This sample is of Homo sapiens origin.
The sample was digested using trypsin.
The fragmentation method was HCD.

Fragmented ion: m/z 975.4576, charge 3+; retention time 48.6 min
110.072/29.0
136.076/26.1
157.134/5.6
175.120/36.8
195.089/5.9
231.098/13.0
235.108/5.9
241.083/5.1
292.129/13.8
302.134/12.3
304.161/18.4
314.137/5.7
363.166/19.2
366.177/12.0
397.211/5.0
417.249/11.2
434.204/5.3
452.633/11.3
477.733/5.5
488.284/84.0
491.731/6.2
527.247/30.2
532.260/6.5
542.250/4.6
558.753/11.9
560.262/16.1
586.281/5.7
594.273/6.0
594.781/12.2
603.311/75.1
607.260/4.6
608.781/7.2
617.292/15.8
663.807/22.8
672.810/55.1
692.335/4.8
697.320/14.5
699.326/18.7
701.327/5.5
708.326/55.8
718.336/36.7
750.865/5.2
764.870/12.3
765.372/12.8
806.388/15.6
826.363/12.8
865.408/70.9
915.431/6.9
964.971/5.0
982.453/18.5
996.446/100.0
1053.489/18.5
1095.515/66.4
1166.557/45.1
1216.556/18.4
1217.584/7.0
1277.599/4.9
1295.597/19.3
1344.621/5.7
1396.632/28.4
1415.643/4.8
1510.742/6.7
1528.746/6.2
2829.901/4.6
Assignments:
y1 +R 175.12
y2 +E 304.16
y3 +I 417.25
y4 +A 488.28
y5 +D 603.31
y6 +D 718.34
y7 +F 865.41
y8 +M 996.45
y9 +V 1095.52
y10 +A 1166.56
y11 +E 1295.60
y12 +T 1396.63
b3 +IDH 366.18
b5 +GH 560.26
b6 +H 697.32
b7 +E 826.36
b9 +GV 982.45
b9 2+ 491.73
b10 +A 1053.49
b10 2+ 527.25
b11 +Y 1216.56
b11 2+ 608.78
b12 +Q 1344.62
b12 2+ 672.81
b13 +A 1415.64
b13 2+ 708.33
b14 +L 1528.75
b14 2+ 764.87
b17 2+ +TEA 915.43
b18 2+ +V 964.97
y5-NH3 586.28
y11-H2O 1277.60
b5-H2O 542.25
b12-H2O 2+ 663.81
b13-H2O 2+ 699.33
b14-H2O 1510.74
b15-H2O 2+ 806.39
internal-HG 195.09
internal-TE 231.10
internal-AY 235.11
internal-YQ 292.13
internal-TEA 302.13
internal-AYQ 363.17
internal-AYQA 434.20
immonium H 110.07
immonium Y 136.08
b14 2+ isotope 765.37
Possible sequences:
  IDHGHHEGVAYQALTEAVMFDDAIER: almost certain
PTMs: none | Chemical formula: C127H190N36O42S | Error: -1.7 ppm | Matched intensity: 90% | Protein: Intestinal-type alkaline phosphatase (ALPI, P09923) | Protein positions: 334-359 | Measured neutral mass: 2923.351 Da